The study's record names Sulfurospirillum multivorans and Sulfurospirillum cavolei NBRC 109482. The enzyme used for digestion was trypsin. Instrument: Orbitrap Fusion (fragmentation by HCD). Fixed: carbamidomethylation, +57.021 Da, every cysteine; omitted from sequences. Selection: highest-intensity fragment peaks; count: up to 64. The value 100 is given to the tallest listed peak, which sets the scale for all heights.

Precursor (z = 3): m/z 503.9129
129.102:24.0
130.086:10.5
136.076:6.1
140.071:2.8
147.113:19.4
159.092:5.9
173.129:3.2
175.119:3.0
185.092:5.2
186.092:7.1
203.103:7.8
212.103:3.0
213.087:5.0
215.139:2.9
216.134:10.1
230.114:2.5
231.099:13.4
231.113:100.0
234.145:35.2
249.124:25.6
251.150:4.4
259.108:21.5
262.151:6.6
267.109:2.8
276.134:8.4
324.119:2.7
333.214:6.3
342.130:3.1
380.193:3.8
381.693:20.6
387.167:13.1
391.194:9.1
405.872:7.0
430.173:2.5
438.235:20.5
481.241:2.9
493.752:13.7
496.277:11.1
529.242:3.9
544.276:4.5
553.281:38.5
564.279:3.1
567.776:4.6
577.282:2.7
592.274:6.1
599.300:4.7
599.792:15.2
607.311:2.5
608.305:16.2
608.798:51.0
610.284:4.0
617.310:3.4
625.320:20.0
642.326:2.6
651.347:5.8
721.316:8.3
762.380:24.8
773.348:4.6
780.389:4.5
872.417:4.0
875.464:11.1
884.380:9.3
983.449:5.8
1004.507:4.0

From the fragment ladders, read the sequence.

The precursor ion (m/z 503.9129, charge 3+) has a neutral mass of 1508.717 Da.

y series | from C-terminus | start H2O + H+ (19.018):
y1 147.113: +128.095 = K
y2 234.145: +87.032 = S
y3 333.214: +99.069 = V
y4 496.277: +163.063 = Y
y5 625.320: +129.043 = E
y6 762.380: +137.060 = H
y7 875.464: +113.084 = L/I
y8 1004.507: +129.043 = E
The whole peptide (MH+) lies 505.22 above the last y ion, matching a stretch that the mass alone does not identify

Sequence with mass gaps: [505.22 Da]ELHEYVSK. I and L are not distinguished.

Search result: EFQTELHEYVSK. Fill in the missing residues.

EFQT accounts for the 505.22 gap (calc. 505.217).
Whole peptide: calculated 1508.715 Da, measured 1508.717.

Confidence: 99%
Identified fragments:
- 147.113: y1 +K
- 234.145: y2 +S
- 333.214: y3 +V
- 496.277: y4 +Y
- 625.320: y5 +E
- 762.380: y6 +H
- 381.693: y6²⁺
- 875.464: y7 +L
- 438.235: y7²⁺
- 1004.507: y8 +E
- 553.281: y9²⁺ +T
- 617.310: y10²⁺ +Q
- 129.102: y1-H2O
- 130.086: y1-NH3
- 216.134: y2-H2O
- 607.311: y5-H2O
- 493.752: y8-H2O²⁺
- 544.276: y9-H2O²⁺
- 608.305: y10-H2O²⁺
- 608.798: y10-NH3²⁺
- 259.108: b2-H2O
- 387.167: b3-H2O
- 249.124: a2
- 203.103: int TE-CO
- 212.103: int QT-H2O
- 213.087: int TE-H2O
- 230.114: int QT
- 231.099: int TE
- 251.150: int LH
- 267.109: int HE
- 276.134: int FQ
- 380.193: int ELH
- 430.173: int HEY
- 481.241: int TELH
- 529.242: int HEYV
- 136.076: imm Y